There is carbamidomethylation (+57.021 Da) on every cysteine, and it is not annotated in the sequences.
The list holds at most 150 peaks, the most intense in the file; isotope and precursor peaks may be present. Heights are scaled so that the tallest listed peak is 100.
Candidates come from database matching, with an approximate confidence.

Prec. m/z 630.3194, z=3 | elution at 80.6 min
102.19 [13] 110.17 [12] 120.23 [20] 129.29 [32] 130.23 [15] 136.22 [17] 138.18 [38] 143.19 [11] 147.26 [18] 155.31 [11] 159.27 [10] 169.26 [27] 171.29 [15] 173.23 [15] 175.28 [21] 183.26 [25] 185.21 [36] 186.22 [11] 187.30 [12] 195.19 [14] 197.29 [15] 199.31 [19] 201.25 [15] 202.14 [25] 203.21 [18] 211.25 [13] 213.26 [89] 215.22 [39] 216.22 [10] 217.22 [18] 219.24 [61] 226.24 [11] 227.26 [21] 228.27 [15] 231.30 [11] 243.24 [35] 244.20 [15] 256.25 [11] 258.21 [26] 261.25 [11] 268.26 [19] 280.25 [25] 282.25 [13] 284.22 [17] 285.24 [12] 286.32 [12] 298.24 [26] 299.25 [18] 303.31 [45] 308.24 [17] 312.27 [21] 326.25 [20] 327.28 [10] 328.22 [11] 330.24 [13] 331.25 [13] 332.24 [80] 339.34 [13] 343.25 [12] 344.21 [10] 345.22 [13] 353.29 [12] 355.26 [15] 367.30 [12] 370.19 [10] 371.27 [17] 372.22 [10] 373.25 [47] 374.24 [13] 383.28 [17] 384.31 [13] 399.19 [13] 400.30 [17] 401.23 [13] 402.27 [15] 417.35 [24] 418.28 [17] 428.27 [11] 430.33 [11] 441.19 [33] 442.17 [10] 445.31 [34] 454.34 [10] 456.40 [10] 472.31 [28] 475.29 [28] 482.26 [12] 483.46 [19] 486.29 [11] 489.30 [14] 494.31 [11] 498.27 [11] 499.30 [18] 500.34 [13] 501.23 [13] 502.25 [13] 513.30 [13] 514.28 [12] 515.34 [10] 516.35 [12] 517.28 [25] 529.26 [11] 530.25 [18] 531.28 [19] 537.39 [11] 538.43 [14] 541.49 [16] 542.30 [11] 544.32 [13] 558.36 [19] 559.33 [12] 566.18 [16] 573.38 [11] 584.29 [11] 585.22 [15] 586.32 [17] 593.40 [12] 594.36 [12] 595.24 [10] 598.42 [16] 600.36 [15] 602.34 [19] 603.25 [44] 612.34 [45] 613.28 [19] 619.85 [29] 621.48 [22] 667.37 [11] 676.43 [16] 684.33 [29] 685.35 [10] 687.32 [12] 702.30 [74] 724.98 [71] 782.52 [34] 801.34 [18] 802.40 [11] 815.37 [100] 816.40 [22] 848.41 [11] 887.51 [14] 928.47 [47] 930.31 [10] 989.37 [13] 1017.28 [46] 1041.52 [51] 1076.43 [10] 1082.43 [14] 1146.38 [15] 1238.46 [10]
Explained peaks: 373.25 = y3; 472.31 = y4; 684.33 = y6; 619.85 = y11++; 676.43 = y12++; 724.98 = y13++; 782.52 = y14++; 213.26 = b2; 441.19 = b4; 603.25 = b11++; 258.21 = y2-H2O; 454.34 = y4-H2O; 185.21 = a2; 298.24 = a3; 667.37 = y6-NH3 or y12-H2O++; 110.17 = immonium H; 374.24 = y3 isotope; 442.17 = b4 isotope; 685.35 = y6 isotope
Match: (+26.02)-EGIDPLGVFNHPDVPEK
Confidence: 85%
Not ruled out: something unlisted, 15%
Precursor error: -0.2 ppm
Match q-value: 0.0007
Protein match: T4-like DNA polymerase (SPN3US_0044, G5DED7)
Protein positions: 277-293

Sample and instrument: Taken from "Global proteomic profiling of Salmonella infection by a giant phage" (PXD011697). Source species: Salmonella phage SPN3US. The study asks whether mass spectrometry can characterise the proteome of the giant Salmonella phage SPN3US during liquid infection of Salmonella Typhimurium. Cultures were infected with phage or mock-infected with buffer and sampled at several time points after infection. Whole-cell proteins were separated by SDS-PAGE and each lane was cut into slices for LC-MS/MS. Recorded for this sample: material: cells; medium: M9CA medium with glucose. The peptides come from proteins digested with trypsin. The peptides were measured on Orbitrap Fusion Lumos. Low-resolution MS/MS; allow 0.5 m/z on fragment masses.